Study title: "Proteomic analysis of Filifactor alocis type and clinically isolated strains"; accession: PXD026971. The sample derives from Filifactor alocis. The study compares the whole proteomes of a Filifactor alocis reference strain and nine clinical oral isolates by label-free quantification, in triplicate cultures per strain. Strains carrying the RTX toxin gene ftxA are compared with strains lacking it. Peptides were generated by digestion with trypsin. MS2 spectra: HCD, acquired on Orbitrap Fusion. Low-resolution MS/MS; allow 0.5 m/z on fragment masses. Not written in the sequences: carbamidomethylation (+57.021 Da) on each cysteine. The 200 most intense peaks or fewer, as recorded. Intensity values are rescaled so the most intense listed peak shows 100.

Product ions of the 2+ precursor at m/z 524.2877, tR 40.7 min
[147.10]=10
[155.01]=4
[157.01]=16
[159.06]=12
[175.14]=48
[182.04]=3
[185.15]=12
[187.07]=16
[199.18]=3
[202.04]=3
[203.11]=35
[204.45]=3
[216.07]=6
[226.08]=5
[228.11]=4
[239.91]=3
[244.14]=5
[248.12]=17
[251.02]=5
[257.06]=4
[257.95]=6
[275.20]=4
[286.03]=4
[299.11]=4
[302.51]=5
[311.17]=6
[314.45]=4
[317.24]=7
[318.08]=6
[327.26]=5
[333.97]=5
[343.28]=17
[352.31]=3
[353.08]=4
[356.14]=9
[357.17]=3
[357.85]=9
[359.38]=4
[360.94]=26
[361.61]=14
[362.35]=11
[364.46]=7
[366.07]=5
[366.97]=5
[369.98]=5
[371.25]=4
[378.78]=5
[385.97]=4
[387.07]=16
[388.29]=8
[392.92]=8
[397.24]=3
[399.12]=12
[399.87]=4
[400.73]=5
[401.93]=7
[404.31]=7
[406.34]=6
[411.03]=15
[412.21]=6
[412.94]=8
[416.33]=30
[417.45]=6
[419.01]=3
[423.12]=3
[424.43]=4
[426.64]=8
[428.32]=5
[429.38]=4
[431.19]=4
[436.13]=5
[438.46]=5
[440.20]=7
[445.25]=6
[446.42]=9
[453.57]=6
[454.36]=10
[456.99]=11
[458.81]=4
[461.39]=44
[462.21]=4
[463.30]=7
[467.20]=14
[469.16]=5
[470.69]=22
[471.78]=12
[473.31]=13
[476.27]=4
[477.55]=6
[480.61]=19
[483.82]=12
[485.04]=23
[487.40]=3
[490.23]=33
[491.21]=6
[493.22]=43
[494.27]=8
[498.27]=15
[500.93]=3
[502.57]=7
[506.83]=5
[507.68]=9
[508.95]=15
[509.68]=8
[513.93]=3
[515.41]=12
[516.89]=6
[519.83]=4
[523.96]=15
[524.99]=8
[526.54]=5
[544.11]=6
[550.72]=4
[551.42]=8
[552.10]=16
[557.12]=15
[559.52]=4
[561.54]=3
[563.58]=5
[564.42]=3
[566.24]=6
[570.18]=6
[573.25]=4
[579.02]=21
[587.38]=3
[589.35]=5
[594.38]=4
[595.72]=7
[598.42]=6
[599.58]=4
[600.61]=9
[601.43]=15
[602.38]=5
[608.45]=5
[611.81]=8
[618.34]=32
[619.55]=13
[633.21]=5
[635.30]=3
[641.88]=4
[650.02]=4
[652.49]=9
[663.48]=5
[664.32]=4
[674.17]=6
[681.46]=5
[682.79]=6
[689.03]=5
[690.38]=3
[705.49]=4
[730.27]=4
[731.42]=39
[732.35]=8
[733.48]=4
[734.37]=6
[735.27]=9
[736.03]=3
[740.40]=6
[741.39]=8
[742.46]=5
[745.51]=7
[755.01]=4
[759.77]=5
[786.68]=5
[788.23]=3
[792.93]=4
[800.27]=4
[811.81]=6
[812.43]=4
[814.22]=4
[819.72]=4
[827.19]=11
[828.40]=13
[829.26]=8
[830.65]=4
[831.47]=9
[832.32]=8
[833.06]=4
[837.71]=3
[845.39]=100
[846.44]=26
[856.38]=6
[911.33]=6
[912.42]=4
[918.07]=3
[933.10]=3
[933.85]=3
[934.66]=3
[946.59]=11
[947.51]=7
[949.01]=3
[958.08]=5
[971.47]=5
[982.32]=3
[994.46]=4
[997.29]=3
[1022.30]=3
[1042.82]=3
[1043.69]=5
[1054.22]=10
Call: TTNLQELTK
Probability correct: 0.99
Theoretical neutral mass: 1046.5608 Da
Explained intensity: 24%
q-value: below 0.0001
From protein: Bifunctional protein FolD (folD, D6GST6)
Protein's organism: Filifactor alocis
Observed mass: 1046.561 Da
Residues the ladder does not order: E6-L7
What each peak is: y1 (147.10) | a2 (175.14) | b2-18 (185.15) | b2 (203.11) | y2 (248.12) | b3-18 (299.11) | y4 (490.23) | y4 isotope (491.21) | precursor-18^2 (515.41) | y5 (618.34) | y6 (731.42) | y6 isotope (732.35) | y7-17 (828.40) | y7-17 isotope (829.26) | y7 (845.39) | y7 isotope (846.44) | y8 (946.59) | y8 isotope (947.51)